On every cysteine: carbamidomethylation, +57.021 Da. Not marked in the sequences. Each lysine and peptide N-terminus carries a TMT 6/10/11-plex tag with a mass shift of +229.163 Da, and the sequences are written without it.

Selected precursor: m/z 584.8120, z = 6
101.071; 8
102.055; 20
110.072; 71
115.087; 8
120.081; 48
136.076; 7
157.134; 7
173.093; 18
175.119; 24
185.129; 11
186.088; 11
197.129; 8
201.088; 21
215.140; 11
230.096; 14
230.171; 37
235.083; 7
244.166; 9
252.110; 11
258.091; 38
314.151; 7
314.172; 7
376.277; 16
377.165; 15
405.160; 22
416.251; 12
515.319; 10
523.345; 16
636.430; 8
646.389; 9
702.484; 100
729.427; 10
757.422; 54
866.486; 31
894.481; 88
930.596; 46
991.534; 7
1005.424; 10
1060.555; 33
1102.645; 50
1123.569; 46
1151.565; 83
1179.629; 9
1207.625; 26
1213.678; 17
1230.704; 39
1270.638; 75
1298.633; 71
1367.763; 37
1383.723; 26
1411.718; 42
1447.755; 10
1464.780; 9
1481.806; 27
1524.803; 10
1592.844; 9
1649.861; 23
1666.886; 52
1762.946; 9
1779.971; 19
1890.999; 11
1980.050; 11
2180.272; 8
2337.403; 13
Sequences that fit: {"WVGGQHPCFIIAEIGQNHQGDLDVAKR": "very strong, 99%"}
Formula: C150[13C]8H245N43[15N]2O43S
Calculated mass: 3502.8298 Da
Mass error: -0.4 ppm
Bond coverage: 18 of 26
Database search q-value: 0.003
From protein: N-acetylneuraminate-9-phosphate synthase (NANS, Q9NR45)
Species: Homo sapiens
Precursor neutral mass: 3502.828 Da
Residues the ladder does not order: G3-Q5, A12-E13, G15-Q16, G20-D21, L22-D23, V24-K26
Marked peaks:
101.071; 8 imm Q
102.055; 20 imm E
110.072; 71 imm H
115.087; 8 unassigned
120.081; 48 imm F
136.076; 7 unassigned
157.134; 7 IA-CO internal
173.093; 18 AE-CO internal
175.119; 24 y1
185.129; 11 IA internal
186.088; 11 GQ internal
197.129; 8 unassigned
201.088; 21 AE internal
215.140; 11 unassigned
230.096; 14 PC-CO internal
230.171; 37 whole tag
235.083; 7 unassigned
244.166; 9 unassigned
252.110; 11 NH internal
258.091; 38 PC internal
314.151; 7 unassigned
314.172; 7 IAE internal
376.277; 16 unassigned
377.165; 15 unassigned
405.160; 22 PCF internal
416.251; 12 b1
515.319; 10 b2
523.345; 16 unassigned
636.430; 8 unassigned
646.389; 9 unassigned
702.484; 100 y4
729.427; 10 a5
757.422; 54 b5
866.486; 31 a6
894.481; 88 b6
930.596; 46 y6
991.534; 7 b7
1005.424; 10 unassigned
1060.555; 33 unassigned
1102.645; 50 y8
1123.569; 46 a8
1151.565; 83 b8
1179.629; 9 unassigned
1207.625; 26 unassigned
1213.678; 17 y9-NH3
1230.704; 39 y9
1270.638; 75 a9
1298.633; 71 b9
1367.763; 37 y10
1383.723; 26 a10
1411.718; 42 b10
1447.755; 10 unassigned
1464.780; 9 y11-NH3
1481.806; 27 y11
1524.803; 10 b11
1592.844; 9 y12-NH3
1649.861; 23 y13-NH3
1666.886; 52 y13
1762.946; 9 y14-NH3
1779.971; 19 y14
1890.999; 11 y15-H2O
1980.050; 11 y16
2180.272; 8 unassigned
2337.403; 13 unassigned

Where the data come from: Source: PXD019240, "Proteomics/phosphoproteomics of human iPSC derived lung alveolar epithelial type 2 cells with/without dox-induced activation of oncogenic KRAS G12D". Sample source (organism): Homo sapiens. Recorded for this sample: strain: iPSC line with NKX2-1 GFP and SFTPC tdTomato reporters; material: iPSC-derived alveolar epithelial type 2 cells; genotype: doxycycline-inducible KRAS G12D in AAVS1; extract: whole proteome; tmt mix: doxycycline vs vehicle. The proteins underwent trypsin digestion. MS used: Q Exactive HF-X. Fragments with a clear isotope pattern were recalculated as singly charged ions.